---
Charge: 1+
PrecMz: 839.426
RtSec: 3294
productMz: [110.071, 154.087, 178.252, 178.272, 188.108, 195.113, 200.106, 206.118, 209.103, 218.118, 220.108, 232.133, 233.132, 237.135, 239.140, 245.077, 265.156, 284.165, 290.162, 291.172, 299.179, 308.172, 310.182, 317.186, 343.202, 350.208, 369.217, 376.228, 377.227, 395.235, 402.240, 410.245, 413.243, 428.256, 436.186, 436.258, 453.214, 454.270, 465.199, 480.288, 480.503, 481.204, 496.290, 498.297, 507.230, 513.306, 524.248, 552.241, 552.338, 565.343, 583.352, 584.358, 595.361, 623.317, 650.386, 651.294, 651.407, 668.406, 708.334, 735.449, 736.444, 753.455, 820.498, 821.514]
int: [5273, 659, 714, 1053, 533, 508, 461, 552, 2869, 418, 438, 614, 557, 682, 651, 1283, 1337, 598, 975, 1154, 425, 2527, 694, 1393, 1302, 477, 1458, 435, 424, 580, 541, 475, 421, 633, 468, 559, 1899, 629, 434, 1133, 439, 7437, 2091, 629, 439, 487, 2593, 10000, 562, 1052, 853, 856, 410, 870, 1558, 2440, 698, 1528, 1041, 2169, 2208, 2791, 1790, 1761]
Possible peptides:
- DEVHAVGL	98%
Modifications: none | Chemical formula: C36H58N10O13 | Explained intensity: 41% | Bonds covered: 5 of 7 | Neutral mass: 838.419 Da | Residues the ladder does not order: D1-E2, V6-G7
Identified fragments:
ion	m/z
y5	496.29
y6	595.36
b2	245.08
b4	481.20
b5	552.24
b7	708.33
a4	453.21
a5	524.25
internal-VHA	308.17
immonium H	110.07

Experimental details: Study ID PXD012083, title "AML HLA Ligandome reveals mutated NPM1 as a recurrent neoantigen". The sample analysed here came from Homo sapiens. Sample conditions: clinical group: acute myeloid leukemia; extract: HLA-bound peptides (immunoprecipitation). Enzyme: none (no digestion step). The fragments were produced by HCD.